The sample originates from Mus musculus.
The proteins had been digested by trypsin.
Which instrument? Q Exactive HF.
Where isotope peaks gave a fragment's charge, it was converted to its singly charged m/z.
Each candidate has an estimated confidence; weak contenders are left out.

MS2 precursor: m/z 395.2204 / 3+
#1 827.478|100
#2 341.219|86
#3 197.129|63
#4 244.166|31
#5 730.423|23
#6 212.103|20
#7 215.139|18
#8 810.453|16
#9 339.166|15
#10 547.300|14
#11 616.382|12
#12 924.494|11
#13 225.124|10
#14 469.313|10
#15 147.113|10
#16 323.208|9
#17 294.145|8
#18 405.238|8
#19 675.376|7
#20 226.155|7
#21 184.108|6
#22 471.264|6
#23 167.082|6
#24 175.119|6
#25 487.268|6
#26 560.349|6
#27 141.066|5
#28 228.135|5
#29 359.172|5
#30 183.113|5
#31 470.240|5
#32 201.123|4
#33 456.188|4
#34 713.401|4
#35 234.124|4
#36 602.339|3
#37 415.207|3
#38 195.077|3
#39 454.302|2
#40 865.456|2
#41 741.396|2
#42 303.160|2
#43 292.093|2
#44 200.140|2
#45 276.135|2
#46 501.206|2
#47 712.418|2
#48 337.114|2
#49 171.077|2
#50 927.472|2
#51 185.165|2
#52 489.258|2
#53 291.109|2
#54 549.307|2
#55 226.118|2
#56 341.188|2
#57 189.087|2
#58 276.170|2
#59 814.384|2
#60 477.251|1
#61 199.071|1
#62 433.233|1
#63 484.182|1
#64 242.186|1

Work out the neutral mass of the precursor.
It is 1182.639 Da, since (m/z − 1.00728) × 3 gives that value.

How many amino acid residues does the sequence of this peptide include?
Length: 10 residues.

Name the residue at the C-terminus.
Lysine, i.e. K.

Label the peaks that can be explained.
147.113 (y(1) +K), 244.166 (y(2) +P), 341.219 (y(3) +P), 469.313 (y(4) +K), 616.382 (y(5) +F), 730.423 (y(6) +N), 827.478 (y(7) +P), 471.264 (y(8)++ +N), 226.155 (y(2)-H2O), 323.208 (y(3)-H2O), 713.401 (y(6)-NH3), 810.453 (y(7)-NH3), 924.494 (y(8)-NH3), 225.124 (b(2)-H2O), 339.166 (b(3)-H2O), 215.139 (a(2)), 184.108 (NP-CO internal), 200.140 (LN-CO internal), 212.103 (NP internal), 228.135 (LN internal), 276.170 (FK internal), 359.172 (PNF internal), 487.268 (PNFK internal)

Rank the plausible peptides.
1. ELNPNFKPPK, 99%

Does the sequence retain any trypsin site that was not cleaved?
No.

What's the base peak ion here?
m/z 827.478, ion y(7), the last 7 residues (PNFKPPK), charge 1+.